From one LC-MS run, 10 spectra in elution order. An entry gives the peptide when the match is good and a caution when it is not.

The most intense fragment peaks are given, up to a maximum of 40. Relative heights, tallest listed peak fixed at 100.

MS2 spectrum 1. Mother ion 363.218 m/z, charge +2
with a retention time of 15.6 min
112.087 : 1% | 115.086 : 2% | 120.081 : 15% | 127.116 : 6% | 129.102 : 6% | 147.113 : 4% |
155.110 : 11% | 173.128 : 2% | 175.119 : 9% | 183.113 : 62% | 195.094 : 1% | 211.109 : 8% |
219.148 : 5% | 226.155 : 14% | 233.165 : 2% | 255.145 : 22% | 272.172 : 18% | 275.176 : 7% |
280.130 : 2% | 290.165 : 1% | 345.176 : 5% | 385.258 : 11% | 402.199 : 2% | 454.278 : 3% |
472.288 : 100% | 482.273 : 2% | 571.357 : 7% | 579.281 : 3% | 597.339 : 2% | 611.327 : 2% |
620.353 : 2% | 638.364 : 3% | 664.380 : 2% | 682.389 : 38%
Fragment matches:
- 147.11: y1 +K
- 275.18: y2 +Q
- 597.34: y6
- 226.16: b2 +KP
- 290.17: b6(2+)
- 129.10: y1-H2O
Peptide call: KPAPGQK
Conf.: low
Runners-up: PGVLSPR, very low
More than one peptide fits the precursor and some of the fragments.

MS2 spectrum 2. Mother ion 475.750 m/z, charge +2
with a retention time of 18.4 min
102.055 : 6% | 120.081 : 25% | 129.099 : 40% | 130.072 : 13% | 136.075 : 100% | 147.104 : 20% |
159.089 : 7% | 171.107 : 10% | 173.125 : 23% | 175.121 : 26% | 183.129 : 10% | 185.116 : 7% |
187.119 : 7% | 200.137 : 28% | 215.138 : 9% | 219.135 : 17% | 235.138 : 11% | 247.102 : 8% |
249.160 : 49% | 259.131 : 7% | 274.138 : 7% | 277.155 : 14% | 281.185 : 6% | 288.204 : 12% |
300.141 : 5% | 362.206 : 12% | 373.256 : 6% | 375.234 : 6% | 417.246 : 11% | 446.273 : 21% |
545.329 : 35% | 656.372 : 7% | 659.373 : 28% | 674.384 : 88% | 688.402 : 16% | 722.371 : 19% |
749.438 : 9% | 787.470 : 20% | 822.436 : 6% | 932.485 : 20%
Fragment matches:
- 175.12: y1 +R
- 288.20: y2 +L
- 417.25: y3 +E
- 659.37: y5 +LE
- 822.44: y6 +Y
- 102.06: imm(E)
- 136.08: imm(Y)
Peptide call: QYLEELR
Conf.: fairly high
Runners-up: n/a
Mods: none
Order not shown by the fragments: L3-E4

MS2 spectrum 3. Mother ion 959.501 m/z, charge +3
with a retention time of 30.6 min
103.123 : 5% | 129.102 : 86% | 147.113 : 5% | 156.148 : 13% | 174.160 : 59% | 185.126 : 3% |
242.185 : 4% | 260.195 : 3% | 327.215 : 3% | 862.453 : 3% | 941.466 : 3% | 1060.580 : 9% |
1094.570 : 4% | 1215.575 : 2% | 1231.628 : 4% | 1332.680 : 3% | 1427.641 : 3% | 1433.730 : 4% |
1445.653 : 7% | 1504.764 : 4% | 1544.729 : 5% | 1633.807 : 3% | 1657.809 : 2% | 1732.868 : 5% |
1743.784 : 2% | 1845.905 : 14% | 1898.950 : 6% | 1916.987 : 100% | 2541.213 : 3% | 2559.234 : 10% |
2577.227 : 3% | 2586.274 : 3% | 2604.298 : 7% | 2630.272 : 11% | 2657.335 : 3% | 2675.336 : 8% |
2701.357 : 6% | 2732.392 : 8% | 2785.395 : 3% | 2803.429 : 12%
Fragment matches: none
Peptide call: not identified

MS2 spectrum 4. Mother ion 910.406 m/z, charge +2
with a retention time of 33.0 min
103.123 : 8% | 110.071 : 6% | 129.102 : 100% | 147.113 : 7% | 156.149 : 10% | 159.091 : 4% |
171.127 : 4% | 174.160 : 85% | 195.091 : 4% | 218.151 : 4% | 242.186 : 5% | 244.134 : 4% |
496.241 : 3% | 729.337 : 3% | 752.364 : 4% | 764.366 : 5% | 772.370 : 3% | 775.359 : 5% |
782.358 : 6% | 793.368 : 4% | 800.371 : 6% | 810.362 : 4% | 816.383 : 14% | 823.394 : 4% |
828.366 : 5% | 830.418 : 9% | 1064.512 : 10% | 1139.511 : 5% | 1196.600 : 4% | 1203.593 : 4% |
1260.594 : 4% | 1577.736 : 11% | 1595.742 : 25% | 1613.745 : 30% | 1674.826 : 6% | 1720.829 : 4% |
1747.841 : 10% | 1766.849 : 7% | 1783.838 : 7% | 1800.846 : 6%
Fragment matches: none
Peptide call: none found

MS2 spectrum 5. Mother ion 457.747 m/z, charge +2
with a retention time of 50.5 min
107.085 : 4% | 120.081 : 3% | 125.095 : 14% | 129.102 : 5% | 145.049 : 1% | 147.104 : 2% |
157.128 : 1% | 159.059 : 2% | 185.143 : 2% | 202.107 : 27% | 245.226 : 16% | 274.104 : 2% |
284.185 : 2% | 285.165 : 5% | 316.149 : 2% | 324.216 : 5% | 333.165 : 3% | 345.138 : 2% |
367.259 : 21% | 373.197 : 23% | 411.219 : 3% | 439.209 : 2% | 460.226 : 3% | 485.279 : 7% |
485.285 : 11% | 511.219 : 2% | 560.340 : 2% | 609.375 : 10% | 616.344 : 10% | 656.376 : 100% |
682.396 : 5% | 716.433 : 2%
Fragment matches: none
Peptide call: unassigned

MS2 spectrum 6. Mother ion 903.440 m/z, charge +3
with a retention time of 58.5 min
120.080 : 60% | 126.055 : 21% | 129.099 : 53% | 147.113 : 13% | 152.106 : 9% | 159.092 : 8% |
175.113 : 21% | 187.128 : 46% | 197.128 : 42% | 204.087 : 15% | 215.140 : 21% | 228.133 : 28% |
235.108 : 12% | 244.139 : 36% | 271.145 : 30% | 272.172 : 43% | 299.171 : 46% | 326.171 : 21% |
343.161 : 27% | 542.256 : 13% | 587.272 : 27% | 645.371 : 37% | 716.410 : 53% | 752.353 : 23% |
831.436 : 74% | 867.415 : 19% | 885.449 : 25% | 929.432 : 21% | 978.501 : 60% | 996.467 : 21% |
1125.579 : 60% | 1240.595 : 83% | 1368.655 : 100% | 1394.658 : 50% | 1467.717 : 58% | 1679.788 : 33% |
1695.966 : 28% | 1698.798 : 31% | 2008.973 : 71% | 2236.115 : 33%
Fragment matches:
- 272.17: y2 +PR
- 645.37: y6
- 716.41: y7 +A
- 831.44: y8 +D
- 978.50: y9 +F
- 1125.58: y10 +F
- 1240.60: y11 +D
- 1368.66: y12 +Q
- 1467.72: y13 +V
- 2008.97: y18
- 2236.12: y20 +NI
- 215.14: b2 +LT
- 587.27: b5 +EEN
- 929.43: b8 +IDN
- 996.47: y18-NH3(2+)
- 197.13: b2-H2O
- 326.17: b3-H2O
- 228.13: internal NI
- 299.17: internal NLA
- 343.16: internal NID
- 120.08: imm(F)
Peptide call: LTEENIDNLAQVQDFFDATSGKPR
Conf.: high
Runners-up: n/a
Mods: none
Order not shown by the fragments: L1-T2, D7-N8, L9-Q11, T19-K22, P23-R24

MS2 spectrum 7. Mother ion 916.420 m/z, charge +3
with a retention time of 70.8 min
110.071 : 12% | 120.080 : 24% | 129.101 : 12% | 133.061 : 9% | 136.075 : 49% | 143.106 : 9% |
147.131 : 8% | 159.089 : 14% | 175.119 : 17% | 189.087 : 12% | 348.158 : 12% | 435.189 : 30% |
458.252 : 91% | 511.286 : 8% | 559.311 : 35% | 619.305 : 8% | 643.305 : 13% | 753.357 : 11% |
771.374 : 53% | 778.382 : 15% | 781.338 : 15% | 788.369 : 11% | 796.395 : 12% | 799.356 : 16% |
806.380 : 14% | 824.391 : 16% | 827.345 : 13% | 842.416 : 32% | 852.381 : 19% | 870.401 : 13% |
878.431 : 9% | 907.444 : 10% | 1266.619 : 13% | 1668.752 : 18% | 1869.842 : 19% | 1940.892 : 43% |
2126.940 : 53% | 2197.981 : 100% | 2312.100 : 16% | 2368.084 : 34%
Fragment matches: none
Peptide call: no reliable match

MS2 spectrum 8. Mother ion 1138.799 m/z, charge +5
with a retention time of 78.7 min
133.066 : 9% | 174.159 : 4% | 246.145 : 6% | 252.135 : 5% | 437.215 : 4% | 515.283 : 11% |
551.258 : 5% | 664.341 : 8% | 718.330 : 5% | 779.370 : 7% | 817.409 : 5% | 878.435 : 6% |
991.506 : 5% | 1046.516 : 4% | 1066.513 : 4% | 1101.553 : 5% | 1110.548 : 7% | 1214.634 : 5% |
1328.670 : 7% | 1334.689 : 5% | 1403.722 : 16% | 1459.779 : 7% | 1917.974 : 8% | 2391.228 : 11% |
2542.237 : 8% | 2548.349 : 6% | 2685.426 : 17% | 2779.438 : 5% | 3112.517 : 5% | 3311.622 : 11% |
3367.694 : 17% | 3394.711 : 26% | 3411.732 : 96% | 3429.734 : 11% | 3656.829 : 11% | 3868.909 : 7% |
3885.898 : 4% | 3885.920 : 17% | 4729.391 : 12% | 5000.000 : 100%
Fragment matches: none
Peptide call: no reliable match

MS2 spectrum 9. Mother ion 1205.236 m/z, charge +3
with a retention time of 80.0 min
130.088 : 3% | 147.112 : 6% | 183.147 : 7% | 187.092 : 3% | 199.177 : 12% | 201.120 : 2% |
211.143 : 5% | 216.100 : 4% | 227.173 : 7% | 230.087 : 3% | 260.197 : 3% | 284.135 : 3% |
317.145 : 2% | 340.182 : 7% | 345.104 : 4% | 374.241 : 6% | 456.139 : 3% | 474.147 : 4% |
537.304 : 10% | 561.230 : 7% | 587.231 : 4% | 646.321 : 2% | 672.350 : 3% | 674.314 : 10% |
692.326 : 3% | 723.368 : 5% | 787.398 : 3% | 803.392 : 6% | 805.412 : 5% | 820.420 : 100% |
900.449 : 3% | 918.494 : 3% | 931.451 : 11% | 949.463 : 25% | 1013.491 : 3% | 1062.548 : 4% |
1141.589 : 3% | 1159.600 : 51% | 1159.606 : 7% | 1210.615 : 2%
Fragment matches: none
Peptide call: no peptide assigned

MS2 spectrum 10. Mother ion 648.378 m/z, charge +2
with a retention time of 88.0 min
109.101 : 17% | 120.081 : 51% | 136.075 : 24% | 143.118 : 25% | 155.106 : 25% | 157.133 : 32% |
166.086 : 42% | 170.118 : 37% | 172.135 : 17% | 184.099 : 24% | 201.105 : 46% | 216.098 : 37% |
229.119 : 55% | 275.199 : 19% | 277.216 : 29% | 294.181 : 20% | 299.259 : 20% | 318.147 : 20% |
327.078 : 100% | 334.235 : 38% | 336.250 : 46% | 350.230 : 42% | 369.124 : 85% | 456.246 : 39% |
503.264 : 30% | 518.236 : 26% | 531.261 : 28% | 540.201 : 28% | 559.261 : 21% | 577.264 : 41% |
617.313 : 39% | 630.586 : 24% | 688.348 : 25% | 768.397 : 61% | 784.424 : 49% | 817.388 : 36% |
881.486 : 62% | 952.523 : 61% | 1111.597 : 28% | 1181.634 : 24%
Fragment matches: none
Peptide call: no confident match

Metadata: The sample was digested using trypsin.